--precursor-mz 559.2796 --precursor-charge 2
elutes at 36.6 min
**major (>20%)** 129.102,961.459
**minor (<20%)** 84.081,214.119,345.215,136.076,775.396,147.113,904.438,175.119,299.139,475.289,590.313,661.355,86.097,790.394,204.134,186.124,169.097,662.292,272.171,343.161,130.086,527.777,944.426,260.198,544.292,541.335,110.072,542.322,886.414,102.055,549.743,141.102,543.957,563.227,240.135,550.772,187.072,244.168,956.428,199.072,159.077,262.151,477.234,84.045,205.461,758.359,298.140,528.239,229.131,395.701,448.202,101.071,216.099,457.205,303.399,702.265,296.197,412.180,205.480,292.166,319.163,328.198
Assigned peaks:
y1 +K 147.113
y2 +I 260.198
y4 +SQ 475.289
y5 +D 590.313
y6 +A 661.355
y7 +N 775.396
y8 +E 904.438
y9 +G 961.459
b2 +[+57.0215]-VG 214.119
b3 +E 343.161
b4 +N 457.205
b5 +A 528.239
y1-NH3 130.086
y9-NH3 944.426
a1 129.102
a2 186.124
int GE-CO 159.077
int GE 187.072
int SQ 216.099
immonium E-H2O 84.045
immonium K-NH3 84.081
immonium L/I 86.097
immonium Q 101.071
immonium E 102.055
Best match: [+57.0215]-VGENADSQIK, probability 85%
Modifications: carbamidomethylation on the N-terminus; Formula: C45H76N14O19; Error: +3.2 ppm; From protein: Histone H1.0 (H1-0, P07305); Location: 60-69; Protein's organism: Homo sapiens

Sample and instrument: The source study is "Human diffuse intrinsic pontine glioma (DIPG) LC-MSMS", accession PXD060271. Derived from Homo sapiens. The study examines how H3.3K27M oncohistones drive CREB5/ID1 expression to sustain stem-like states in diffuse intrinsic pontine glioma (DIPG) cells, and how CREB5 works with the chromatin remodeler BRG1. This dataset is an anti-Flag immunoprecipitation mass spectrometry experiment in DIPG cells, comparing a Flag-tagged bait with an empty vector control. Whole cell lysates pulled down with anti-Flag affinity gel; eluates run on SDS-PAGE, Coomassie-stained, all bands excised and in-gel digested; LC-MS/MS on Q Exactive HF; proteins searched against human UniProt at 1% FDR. The sample was digested using trypsin. Spectra from Q Exactive HF, fragmentation method HCD.